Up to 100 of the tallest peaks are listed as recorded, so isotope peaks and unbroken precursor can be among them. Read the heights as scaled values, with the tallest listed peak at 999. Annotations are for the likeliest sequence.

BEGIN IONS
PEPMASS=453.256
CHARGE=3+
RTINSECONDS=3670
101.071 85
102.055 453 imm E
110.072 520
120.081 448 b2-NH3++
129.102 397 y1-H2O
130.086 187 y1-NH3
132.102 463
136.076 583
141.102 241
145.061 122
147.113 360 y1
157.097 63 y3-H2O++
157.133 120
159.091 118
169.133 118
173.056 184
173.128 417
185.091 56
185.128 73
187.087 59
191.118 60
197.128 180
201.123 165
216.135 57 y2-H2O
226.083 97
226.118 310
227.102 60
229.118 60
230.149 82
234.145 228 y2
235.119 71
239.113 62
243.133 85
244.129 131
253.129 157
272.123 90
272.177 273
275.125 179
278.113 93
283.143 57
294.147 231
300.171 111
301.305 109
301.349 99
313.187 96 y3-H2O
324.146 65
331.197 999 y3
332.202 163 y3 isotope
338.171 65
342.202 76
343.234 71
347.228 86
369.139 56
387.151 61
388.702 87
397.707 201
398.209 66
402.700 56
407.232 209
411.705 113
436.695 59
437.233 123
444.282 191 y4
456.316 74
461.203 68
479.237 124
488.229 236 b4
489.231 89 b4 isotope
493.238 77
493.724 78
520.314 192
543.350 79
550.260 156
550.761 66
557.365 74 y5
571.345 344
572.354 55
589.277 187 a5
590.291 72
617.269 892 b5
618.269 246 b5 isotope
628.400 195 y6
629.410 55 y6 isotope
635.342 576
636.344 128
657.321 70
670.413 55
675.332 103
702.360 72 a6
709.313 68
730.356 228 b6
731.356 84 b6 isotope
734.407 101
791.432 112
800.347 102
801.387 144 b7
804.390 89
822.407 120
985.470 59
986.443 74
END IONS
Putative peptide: RVCEEIAIIPSK (0.99)
PTMs: none
Elemental formula: C59H104N16O18S
Intensity explained: 37%
Bond coverage: 8 of 11
Residues whose order the peaks leave open: R1-E4

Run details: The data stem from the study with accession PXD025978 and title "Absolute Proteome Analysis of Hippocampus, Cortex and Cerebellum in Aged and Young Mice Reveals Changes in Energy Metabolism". Organism of origin: Mus musculus. Recorded for this sample: strain: C57BL/10J; extract: SDS lysate, MED FASP LysC and trypsin digest. Proteins were cut into peptides with trypsin. How were the spectra acquired? On Q Exactive HF, using HCD.